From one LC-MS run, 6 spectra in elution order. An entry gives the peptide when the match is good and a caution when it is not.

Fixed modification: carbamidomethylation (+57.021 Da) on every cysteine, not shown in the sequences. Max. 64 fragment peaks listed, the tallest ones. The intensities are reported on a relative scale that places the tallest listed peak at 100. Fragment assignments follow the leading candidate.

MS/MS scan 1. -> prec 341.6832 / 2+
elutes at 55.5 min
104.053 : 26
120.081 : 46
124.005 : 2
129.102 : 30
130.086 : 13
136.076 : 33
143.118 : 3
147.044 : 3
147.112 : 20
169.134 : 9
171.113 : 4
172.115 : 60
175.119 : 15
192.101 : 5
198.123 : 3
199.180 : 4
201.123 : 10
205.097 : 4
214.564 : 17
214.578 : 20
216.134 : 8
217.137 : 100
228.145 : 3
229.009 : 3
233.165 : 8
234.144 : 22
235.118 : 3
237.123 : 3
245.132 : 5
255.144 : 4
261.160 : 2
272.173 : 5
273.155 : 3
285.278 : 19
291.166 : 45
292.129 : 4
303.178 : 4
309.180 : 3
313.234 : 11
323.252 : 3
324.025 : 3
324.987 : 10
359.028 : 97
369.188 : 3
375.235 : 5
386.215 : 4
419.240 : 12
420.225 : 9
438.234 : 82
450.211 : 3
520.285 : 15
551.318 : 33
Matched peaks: no ion series assigned
Sequence: no peptide assigned

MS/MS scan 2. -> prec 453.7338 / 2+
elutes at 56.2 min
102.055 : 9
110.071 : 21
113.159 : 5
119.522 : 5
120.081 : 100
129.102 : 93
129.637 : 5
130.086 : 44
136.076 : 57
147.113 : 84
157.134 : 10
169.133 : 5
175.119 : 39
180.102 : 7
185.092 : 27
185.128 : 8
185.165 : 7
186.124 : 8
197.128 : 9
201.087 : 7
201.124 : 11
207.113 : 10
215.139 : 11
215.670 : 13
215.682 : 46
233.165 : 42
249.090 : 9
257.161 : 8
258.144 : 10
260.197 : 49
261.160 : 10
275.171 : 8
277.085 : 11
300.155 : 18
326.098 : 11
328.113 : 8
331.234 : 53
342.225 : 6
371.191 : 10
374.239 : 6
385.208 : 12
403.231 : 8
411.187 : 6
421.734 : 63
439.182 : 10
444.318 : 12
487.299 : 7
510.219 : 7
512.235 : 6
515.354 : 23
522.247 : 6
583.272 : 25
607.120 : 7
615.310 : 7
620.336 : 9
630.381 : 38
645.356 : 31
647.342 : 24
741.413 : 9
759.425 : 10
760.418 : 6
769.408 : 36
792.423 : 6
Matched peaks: y1 = 147.113, y2 = 260.197, y3 = 331.234, y4 = 444.318, y5 = 515.354, y6 = 630.381, y7 = 759.425, b2 = 277.085, y1-H2O = 129.102, y1-NH3 = 130.086, y7-H2O = 741.413, b3-CH4SO = 328.113, b5-CH4SO = 512.235, b6-CH4SO = 583.272, a2 = 249.090, prec-CH4SO²⁺ = 421.734, int DAL = 300.155, int DALA = 371.191, immonium E = 102.055
Sequence: M[Oxidation]EDALALK
Chance of being right: 0.99
Explained intensity: 45%; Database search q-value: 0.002

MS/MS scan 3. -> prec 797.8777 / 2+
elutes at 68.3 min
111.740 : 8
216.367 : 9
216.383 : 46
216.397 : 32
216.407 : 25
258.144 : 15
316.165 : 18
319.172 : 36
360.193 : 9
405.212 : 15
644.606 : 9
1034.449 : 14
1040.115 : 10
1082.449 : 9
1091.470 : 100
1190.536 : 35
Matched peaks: no ion series assigned
Sequence: none found

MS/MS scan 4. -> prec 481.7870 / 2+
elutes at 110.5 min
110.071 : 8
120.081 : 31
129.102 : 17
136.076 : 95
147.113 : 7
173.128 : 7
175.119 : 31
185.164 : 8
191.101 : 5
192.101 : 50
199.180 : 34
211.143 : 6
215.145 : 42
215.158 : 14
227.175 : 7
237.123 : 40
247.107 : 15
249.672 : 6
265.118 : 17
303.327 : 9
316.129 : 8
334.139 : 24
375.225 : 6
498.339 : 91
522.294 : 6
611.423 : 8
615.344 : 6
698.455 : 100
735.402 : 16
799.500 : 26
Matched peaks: y1 = 175.119, y4 = 498.339, y4²⁺ = 249.672, y5 = 611.423, y6 = 698.455, y7 = 799.500, b2 = 265.118, b2-H2O = 247.107, b3-H2O = 334.139, a2 = 237.123, int LL-CO = 199.180, int IP = 211.143, int LL = 227.175, immonium Y = 136.076
Sequence: YTSIPLLR
Chance of being right: 0.90
Explained intensity: 68%; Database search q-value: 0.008

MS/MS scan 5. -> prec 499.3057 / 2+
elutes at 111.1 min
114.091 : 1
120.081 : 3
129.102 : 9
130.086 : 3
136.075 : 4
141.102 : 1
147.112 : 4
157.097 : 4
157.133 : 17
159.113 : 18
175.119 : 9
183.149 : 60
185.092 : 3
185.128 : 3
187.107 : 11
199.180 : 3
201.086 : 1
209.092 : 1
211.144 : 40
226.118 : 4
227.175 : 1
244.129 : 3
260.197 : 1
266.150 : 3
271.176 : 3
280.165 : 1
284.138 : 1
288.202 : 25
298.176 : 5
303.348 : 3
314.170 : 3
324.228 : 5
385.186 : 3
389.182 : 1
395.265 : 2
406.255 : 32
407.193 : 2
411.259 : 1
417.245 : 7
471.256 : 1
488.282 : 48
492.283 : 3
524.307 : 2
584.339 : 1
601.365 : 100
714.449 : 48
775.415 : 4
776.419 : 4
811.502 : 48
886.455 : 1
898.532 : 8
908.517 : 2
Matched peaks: y1 = 175.119, y2 = 288.202, y3 = 417.245, y4 = 488.282, y5 = 601.365, y6 = 714.449, y7 = 811.502, y7²⁺ = 406.255, y8 = 898.532, b2 = 187.107, y2-NH3 = 271.176, y4-NH3 = 471.256, y5-NH3 = 584.339, b3-H2O = 266.150, a2 = 159.113, int SP-CO = 157.097, int IA-CO = 157.133, int PL-CO = 183.149, int SP = 185.092, int IA = 185.128, int LI-CO = 199.180, int AE = 201.086, int PL = 211.144, int LI = 227.175, int SPL-H2O = 280.165, int SPL = 298.176, int IAE = 314.170, int PLI = 324.228, int PLIA = 395.265, int SPLI = 411.259, int PLIAE = 524.307
Sequence: VSPLIAELR
Chance of being right: 0.99
Explained intensity: 89%; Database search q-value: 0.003

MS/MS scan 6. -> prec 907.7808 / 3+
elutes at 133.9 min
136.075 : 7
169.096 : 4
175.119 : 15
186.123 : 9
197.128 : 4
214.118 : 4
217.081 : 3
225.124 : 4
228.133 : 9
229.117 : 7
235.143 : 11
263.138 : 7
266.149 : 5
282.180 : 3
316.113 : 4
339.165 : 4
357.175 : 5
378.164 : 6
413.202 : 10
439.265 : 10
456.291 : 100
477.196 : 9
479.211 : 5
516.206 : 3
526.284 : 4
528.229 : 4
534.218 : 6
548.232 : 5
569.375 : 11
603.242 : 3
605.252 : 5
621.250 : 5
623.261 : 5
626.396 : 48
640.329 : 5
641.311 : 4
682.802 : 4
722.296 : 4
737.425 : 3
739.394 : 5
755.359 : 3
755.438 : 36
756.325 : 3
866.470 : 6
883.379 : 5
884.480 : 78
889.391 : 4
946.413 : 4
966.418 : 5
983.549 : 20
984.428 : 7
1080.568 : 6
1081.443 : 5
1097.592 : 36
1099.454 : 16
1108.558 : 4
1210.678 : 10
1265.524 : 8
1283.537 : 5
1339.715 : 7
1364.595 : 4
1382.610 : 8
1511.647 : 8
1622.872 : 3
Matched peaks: y1 = 175.119, y4 = 456.291, y5 = 569.375, y6 = 626.396, y7 = 755.438, y15 = 1622.872, b2 = 263.138, b3 = 378.164, b4 = 479.211, b6 = 623.261, b8 = 883.379, b9 = 984.428, b10 = 1099.454, y4-NH3 = 439.265, y7-H2O = 737.425, b5-H2O = 548.232, b6-H2O = 605.252, b9-H2O = 966.418, b10-H2O = 1081.443, a2 = 235.143, int PA = 169.096, int NV-CO = 186.123, int NV = 214.118, int DT = 217.081, int IN = 228.133, int VE = 229.117, int IPA = 282.180, int EIN-H2O = 339.165, int EIN = 357.175, int DPTV = 413.202, int PYTD = 477.196, immonium Y = 136.075
Sequence: VYDTSGPYTDPTVEINVDEGIPAIR
Chance of being right: 0.99
Explained intensity: 58%; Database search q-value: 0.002

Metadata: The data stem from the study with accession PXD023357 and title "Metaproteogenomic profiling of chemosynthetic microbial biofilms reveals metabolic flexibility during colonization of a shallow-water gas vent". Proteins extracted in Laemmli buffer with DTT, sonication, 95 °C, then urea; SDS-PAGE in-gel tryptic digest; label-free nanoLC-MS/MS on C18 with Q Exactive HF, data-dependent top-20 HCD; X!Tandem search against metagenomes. The sample: organism: microbial mat metagenome (Epsilon- and Gammaproteobacteria); material: filamentous microbial biofilm; setting: shallow-water marine gas vent, about 3 m depth; extract: total protein, Laemmli buffer and urea, in-gel trypsin digest; method: label-free nanoLC-MS/MS, C18, Q Exactive HF, data-dependent acquisition. Enzyme used for proteolysis: trypsin.